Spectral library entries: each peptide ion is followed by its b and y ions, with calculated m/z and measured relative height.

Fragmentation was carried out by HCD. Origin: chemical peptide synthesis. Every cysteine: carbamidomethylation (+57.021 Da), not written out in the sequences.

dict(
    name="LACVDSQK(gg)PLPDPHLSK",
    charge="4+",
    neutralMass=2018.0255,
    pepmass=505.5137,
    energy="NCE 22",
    peakList=[(147.113,20,"y1"),(185.128,150,"b2"),(234.145,20,"y2"),(291.174,1000,"y5 2+"),(335.191,20,"y9 3+"),(345.159,90,"b3"),(347.229,20,"y3"),(397.214,110,"y7 2+"),(415.903,30,"y10 3+"),(444.228,30,"b4"),(453.756,10,"y8 2+"),(487.600,70,"y12 3+"),(502.282,270,"y9 2+"),(508.745,90,"b8 2+"),(525.942,30,"y13 3+"),(557.271,20,"b9 2+"),(558.965,60,"y14 3+"),(559.254,50,"b5"),(581.341,110,"y5"),(612.309,400,"y15 3+"),(613.814,70,"b10 2+"),(623.351,60,"y10 2+"),(635.988,120,"y16 3+"),(696.367,10,"y6"),(719.853,160,"b12 2+"),(730.896,20,"y12 2+"),(774.345,40,"b7"),(788.410,90,"y13 2+"),(793.420,320,"y7"),(837.944,40,"y14 2+"),(1003.557,50,"y9"),(1016.483,60,"b8"),(1226.620,30,"b10")]
)

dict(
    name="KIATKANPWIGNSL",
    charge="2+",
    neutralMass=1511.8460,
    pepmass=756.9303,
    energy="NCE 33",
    peakList=[(132.102,162,"y1"),(219.134,1000,"y2"),(242.186,270,"b2"),(313.223,216,"b3"),(333.177,135,"y3"),(390.198,108,"y4"),(412.753,81,"b8 2+"),(414.271,162,"b4"),(503.282,351,"y5"),(505.793,513,"b9 2+"),(542.366,243,"b5"),(562.335,270,"b10 2+"),(590.846,81,"b11 2+"),(613.403,162,"b6"),(647.867,108,"b12 2+"),(689.362,54,"y6"),(691.383,108,"b13 2+"),(727.446,621,"b7"),(786.414,459,"y7"),(824.499,108,"b8"),(1010.578,351,"b9"),(1099.589,54,"y10"),(1123.662,351,"b10"),(1180.684,108,"b11"),(1200.637,54,"y11"),(1271.674,135,"y12")]
)

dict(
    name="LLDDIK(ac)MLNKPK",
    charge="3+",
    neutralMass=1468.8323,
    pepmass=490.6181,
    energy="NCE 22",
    peakList=[(227.175,90,"b2"),(450.770,10,"y7 2+"),(486.303,10,"y4"),(507.312,30,"y8 2+"),(564.826,30,"y9 2+"),(599.388,10,"y5"),(622.339,1000,"y10 2+"),(678.881,500,"y11 2+"),(730.428,20,"y6")]
)

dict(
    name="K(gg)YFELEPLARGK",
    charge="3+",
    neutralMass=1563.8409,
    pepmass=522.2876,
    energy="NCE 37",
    peakList=[(136.074,30,"imm(Y)"),(147.113,30,"y1"),(204.134,20,"y2"),(321.208,290,"y6 2+"),(360.235,20,"y3"),(406.208,50,"b2"),(431.272,250,"y4"),(544.357,300,"y5"),(553.277,90,"b3"),(641.409,1000,"y6"),(681.364,10,"b10 2+"),(682.320,170,"b4"),(770.452,80,"y7"),(795.404,120,"b5"),(883.536,30,"y8"),(924.446,20,"b6"),(1012.579,20,"y9"),(1159.647,10,"y10")]
)